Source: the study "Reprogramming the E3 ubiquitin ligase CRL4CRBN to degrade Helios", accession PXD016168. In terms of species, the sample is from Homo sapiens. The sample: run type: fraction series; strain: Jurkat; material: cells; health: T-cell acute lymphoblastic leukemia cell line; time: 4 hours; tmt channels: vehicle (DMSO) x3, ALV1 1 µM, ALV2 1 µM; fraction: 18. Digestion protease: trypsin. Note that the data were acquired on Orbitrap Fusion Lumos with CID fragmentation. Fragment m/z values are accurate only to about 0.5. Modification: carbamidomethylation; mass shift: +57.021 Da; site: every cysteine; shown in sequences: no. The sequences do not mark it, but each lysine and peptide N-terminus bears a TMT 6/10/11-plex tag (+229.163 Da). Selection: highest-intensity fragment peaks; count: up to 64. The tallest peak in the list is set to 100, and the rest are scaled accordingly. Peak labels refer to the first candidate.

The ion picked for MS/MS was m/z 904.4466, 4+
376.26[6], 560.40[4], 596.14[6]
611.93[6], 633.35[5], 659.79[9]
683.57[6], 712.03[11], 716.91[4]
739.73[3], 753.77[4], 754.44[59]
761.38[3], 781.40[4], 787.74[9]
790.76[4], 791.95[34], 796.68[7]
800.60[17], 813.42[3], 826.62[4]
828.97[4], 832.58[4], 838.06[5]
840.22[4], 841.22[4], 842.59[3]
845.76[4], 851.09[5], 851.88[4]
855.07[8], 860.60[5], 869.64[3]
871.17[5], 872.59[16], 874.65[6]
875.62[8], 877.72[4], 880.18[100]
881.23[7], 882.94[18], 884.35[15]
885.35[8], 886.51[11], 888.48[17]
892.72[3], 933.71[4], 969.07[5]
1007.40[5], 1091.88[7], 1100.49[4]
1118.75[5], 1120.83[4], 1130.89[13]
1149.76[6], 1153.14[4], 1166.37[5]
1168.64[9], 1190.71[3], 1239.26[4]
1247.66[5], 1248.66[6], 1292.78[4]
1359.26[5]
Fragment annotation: 376.26 y1 | 800.60 y5 | 1248.66 y19^2 | 683.57 b5 | 796.68 b6 | 933.71 b7 | 1190.71 b10 | 855.07 b14^2 | 969.07 b16^2 | 869.64 y6-H3PO4 | 1292.78 y21-H3PO4^2 | 1359.26 b23-H3PO4^2 | 659.79 y9^2 or b11^2 | 880.18 precursor-H3PO4^4
Putative peptide: LGLAVIHGEAQCTELDMDDGRHS(ph)PPMVK, probability 90%
Precursor mass error: +2.1 ppm
Intensity explained: 32%
Bonds covered: 9 of 27
Source protein: Phosphoribosyl pyrophosphate synthase-associated protein 1 (PRPSAP1, Q14558)
Organism: Homo sapiens
Order not fixed by the main ion series: L1-V5, G8-E9, Q11-E14, L15-D16, M17-S23, P24-V27